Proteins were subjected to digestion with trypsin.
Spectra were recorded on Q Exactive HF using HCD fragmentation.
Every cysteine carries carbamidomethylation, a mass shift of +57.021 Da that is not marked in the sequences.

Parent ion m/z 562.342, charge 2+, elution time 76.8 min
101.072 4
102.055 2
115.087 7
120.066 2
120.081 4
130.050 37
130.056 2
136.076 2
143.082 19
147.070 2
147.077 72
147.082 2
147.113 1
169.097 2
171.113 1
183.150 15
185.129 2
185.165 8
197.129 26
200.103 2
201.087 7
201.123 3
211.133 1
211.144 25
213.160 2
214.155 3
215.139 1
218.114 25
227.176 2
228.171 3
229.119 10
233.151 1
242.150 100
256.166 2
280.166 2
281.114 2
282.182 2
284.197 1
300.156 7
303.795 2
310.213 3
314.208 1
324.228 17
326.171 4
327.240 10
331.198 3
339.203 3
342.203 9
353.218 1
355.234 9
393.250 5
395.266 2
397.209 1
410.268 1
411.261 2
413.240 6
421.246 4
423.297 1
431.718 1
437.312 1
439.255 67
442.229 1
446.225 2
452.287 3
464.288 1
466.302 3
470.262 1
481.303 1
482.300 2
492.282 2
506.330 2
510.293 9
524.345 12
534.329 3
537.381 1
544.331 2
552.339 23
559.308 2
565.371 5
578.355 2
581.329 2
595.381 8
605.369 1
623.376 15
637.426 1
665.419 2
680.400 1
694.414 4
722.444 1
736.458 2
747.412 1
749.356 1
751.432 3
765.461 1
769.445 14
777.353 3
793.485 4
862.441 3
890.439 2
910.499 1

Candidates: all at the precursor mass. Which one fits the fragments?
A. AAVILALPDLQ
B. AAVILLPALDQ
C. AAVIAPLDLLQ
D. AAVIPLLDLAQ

D. The b and y ion matches total 5 for A, 6 for B, 6 for C and 12 for D.

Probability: 99%
Fragment matches: y1 at 147.077, y2 at 218.114, y3 at 331.198, y4 at 446.225, y5 at 559.308, y7 at 769.445, b2 at 143.082, b3 at 242.150, b4 at 355.234, b5 at 452.287, b6 at 565.371, b8 at 793.485, y1-NH3 at 130.050, y2-H2O at 200.103, y2-NH3 at 201.087, y7-H2O at 751.432, a2 at 115.087, a3 at 214.155, a4 at 327.240, int AV at 171.113, int IP-CO at 183.150, int LA at 185.129, int VI-CO at 185.165, int LD-CO at 201.123, int IP at 211.144, int VI at 213.160, int LL at 227.176, int LD at 229.119, int AVI at 284.197, int DLA at 300.156, int VIP at 310.213, int IPL at 324.228, int LLD at 342.203, int LDLA at 413.240, int VIPL at 423.297, int IPLL at 437.312, int PLLD at 439.255, int PLLDL at 552.339, int PLLDLA at 623.376, immonium Q at 101.072